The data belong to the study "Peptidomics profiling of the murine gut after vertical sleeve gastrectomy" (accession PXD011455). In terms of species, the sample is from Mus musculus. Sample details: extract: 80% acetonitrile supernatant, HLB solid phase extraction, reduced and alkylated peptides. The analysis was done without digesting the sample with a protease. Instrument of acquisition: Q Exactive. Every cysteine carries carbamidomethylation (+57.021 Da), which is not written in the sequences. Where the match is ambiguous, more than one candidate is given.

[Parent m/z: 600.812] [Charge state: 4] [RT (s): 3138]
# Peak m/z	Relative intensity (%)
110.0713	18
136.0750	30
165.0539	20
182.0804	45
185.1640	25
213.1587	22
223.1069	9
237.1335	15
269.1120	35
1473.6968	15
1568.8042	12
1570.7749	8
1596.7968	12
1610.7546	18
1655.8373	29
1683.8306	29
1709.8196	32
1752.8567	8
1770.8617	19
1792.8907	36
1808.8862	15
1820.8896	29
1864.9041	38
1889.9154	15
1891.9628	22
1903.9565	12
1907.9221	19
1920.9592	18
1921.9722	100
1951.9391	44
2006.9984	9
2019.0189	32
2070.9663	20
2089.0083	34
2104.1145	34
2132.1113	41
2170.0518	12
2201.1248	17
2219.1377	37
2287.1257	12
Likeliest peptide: IVVHSPSRPWWERYQPISY
Reliability: firm
Matched intensity: 62%
Bonds covered: 9 of 18
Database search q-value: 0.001
From protein: Alpha-amylase 1 (Amy1, P00687)
Location: 64-82
Residues whose order the peaks leave open: P6-Q15
Peak assignments: H immonium (110.0713) | Y immonium (136.0750) | y1 (182.0804) | a2 (185.1640) | b2 (213.1587) | internal VH (237.1335) | y2 (269.1120) | y14 (1864.9041) | b15-H2O (1903.9565) | b15 (1921.9722) | y15 (1951.9391) | b16 (2019.0189) | y16-H2O (2070.9663) | y16 (2089.0083) | a17 (2104.1145) | b17 (2132.1113) | y17-H2O (2170.0518) | b18-H2O (2201.1248) | b18 (2219.1377) | y18 (2287.1257)